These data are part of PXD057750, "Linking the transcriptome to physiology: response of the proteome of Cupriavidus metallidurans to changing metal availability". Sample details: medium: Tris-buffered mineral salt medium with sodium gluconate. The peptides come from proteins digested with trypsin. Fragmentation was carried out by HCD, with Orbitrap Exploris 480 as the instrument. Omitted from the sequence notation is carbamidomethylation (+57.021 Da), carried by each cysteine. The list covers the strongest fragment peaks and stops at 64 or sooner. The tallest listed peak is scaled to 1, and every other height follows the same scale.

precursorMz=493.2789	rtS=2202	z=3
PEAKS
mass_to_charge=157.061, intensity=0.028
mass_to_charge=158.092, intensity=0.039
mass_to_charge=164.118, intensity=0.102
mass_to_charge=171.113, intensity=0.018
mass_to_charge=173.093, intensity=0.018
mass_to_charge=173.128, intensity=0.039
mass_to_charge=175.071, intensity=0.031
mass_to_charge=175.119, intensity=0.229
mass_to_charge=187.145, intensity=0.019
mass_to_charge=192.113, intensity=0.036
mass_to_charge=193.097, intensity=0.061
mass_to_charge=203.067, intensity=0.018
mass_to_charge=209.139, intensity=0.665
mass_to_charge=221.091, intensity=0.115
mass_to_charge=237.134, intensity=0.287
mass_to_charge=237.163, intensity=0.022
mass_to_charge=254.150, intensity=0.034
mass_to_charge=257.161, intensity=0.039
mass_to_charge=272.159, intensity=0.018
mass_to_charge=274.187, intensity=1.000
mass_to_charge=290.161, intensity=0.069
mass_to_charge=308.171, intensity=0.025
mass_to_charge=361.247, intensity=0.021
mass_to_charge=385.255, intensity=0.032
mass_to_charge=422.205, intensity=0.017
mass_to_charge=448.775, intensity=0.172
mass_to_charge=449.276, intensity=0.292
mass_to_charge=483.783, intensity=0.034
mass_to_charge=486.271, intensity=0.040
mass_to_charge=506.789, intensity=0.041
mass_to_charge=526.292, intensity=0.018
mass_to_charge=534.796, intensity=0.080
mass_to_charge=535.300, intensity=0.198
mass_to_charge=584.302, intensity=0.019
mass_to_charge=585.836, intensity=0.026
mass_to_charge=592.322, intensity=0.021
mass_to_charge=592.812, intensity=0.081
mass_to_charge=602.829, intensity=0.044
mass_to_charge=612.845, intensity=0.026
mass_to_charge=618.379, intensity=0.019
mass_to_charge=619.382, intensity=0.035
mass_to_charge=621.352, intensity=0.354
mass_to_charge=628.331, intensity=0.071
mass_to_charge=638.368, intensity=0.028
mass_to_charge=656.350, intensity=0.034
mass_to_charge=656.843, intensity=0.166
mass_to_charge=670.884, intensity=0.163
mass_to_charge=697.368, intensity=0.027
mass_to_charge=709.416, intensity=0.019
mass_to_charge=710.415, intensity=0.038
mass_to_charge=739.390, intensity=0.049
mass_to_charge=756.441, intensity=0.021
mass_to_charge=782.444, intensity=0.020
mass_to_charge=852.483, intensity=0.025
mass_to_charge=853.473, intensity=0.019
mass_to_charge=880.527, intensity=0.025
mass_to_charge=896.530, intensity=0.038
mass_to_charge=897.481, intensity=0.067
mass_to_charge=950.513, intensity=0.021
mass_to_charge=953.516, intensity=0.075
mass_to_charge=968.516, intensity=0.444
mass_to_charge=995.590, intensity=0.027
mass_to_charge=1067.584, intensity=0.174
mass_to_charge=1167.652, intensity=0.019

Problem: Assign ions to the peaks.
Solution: 175.119 y1 | 274.187 y2 | 486.271 y4 | 585.836 y10^2 | 621.352 y11^2 | 670.884 y12^2 | 237.134 b2 | 308.171 b3 | 602.829 b11^2 | 158.092 y1-17 | 257.161 y2-17 | 739.390 y6-17 | 953.516 y8-17 | 612.845 y11-17^2 | 290.161 b3-18 | 209.139 a2 | 171.113 int(VA) | 173.093 int(AT) | 254.150 int(VAT-18) | 272.159 int(VAT)

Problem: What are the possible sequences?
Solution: {"HVATVTLNRPDVR": "99%"}

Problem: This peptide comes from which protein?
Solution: Enoyl-CoA hydratase/carnithine racemase (Rmet_0113, Q1LS77), residues 13 to 25.

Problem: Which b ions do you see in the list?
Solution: b2, b3 and b11.

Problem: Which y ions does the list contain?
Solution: y1, y2, y4, y10, y11 and y12.